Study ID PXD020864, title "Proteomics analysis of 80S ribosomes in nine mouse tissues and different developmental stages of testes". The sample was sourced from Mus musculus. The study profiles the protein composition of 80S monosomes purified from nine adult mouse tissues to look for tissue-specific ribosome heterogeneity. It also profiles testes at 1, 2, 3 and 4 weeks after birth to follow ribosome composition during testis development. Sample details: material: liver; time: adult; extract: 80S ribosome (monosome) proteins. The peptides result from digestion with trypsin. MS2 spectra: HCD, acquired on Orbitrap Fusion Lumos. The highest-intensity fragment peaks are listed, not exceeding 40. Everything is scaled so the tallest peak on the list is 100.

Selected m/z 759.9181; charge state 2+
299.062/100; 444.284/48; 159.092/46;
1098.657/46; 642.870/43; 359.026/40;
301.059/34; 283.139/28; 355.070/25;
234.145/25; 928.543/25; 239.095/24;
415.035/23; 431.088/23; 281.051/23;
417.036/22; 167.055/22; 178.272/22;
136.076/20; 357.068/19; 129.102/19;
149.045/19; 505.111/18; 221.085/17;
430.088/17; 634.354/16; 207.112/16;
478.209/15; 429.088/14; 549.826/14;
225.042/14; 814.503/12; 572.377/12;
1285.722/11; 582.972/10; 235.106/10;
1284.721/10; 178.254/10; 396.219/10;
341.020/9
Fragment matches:
  129.102 y1-18
  136.076 Y immonium
  159.092 W immonium
  207.112 a2
  234.145 y2
  235.106 b2
  444.284 y4
  478.209 b4
  549.826 y10^2
  572.377 y5
  634.354 b11-18^2
  642.870 y11^2
  814.503 y7
  928.543 y8
  1098.657 y10
  1284.721 y11
  1285.722 y11 13C
Leading candidate: YAWGLNELKPISK [high]
Calculated monoisotopic mass: 1517.8242 Da | Order not shown by the fragments: Y1-A2, E7-L8, P10-I11, S12-K13